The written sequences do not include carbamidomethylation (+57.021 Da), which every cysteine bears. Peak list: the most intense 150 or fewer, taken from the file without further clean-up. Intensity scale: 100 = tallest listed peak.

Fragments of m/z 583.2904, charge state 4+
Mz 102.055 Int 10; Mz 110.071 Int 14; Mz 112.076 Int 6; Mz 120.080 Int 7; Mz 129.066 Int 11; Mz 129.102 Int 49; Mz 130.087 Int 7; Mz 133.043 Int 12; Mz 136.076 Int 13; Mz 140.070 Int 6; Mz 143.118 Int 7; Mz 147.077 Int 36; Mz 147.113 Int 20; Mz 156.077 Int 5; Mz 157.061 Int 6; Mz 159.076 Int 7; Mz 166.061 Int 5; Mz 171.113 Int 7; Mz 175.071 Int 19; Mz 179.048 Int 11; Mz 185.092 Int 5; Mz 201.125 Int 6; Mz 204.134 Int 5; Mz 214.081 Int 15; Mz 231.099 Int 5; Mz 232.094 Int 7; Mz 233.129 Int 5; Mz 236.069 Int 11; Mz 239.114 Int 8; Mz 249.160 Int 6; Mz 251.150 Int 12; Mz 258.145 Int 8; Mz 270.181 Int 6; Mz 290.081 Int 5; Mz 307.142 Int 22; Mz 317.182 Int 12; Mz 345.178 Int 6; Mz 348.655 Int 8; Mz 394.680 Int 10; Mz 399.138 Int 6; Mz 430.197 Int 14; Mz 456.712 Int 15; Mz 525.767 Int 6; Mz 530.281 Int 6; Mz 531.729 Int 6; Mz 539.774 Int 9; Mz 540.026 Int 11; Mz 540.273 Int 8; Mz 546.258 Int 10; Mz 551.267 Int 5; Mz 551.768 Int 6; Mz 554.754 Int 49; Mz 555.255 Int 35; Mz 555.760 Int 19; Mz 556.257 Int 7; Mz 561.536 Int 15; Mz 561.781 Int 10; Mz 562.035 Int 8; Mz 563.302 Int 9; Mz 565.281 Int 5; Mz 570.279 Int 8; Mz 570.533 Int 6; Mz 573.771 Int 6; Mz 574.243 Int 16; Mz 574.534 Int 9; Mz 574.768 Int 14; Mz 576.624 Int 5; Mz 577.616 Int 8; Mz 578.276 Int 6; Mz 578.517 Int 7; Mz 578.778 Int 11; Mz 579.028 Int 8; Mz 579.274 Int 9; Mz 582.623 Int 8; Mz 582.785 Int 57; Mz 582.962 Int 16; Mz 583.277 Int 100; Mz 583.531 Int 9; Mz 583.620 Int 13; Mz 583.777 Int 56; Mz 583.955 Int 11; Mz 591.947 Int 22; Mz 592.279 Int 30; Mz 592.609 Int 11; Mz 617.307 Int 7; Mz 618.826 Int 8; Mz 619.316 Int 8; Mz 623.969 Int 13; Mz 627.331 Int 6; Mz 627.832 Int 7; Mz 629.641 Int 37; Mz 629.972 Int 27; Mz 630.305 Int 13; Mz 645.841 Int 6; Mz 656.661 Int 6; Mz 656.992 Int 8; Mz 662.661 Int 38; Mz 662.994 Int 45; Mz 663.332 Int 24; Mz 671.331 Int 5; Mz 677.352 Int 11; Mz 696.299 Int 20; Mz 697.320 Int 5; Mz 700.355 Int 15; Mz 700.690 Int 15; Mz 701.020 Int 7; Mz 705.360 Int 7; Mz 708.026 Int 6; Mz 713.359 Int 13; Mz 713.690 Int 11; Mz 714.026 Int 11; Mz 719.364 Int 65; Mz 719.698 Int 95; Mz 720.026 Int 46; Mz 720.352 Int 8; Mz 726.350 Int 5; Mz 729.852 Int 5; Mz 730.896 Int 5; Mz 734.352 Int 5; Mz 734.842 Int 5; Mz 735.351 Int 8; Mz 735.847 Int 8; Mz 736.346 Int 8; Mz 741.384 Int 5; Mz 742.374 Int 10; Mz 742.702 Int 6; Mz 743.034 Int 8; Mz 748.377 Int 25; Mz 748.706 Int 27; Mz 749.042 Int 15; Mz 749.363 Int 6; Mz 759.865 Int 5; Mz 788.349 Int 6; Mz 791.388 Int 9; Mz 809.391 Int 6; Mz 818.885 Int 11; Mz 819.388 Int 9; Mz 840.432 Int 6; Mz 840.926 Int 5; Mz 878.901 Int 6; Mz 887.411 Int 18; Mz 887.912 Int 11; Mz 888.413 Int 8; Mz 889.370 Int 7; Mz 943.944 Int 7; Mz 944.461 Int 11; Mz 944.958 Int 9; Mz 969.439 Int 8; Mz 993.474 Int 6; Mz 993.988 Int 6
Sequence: SSGLVLHMRTHTGEKPYECK
Certainty: firm, 99%
Other candidates: none in contention
Mods: only the fixed ones | Residues the ladder does not order: M8-K15, P16-E18
Annotated peaks: E immonium (102.055), H immonium (110.071), y1-H2O (129.102), y1-NH3 (130.087), C(cam) immonium (133.043), Y immonium (136.076), a2 (147.077), y1 (147.113), b2-H2O (157.061), b2 (175.071), b3-H2O (214.081), b3 (232.094), int(SGL) (258.145), int(GLV) (270.181), y2 (307.142), a4 (317.182), b4 (345.178), y5++ (348.655), y18++++ (539.774), y18++++ iso1 (540.026), y18++++ iso2 (540.273), y13+++ (546.258), y19++++ (561.536), precursor-NH3++++ (579.028), precursor-NH3++++ iso1 (579.274), y14+++ (591.947), y14+++ iso1 (592.279), y14+++ iso2 (592.609), y15+++ (629.641), y15+++ iso1 (629.972), y15+++ iso2 (630.305), y16+++ (662.661), y16+++ iso1 (662.994), y16+++ iso2 (663.332), y5 (696.299), y17+++ (700.355), y17+++ iso1 (700.690), y17+++ iso2 (701.020), y18+++ (719.364), y18+++ iso1 (719.698), y18+++ iso2 (720.026), y19+++ (748.377), y19+++ iso1 (748.706), y19+++ iso2 (749.042), y13++ (818.885), y13++ iso1 (819.388), y14-NH3++ (878.901), y14++ (887.411), y14++ iso1 (887.912), y14++ iso2 (888.413), y15++ (943.944)

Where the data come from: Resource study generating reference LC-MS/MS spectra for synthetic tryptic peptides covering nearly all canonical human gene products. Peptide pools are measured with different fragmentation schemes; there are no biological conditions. Sample details: run type: standard. Which fragmentation method? HCD. Sample: chemically synthesised peptides.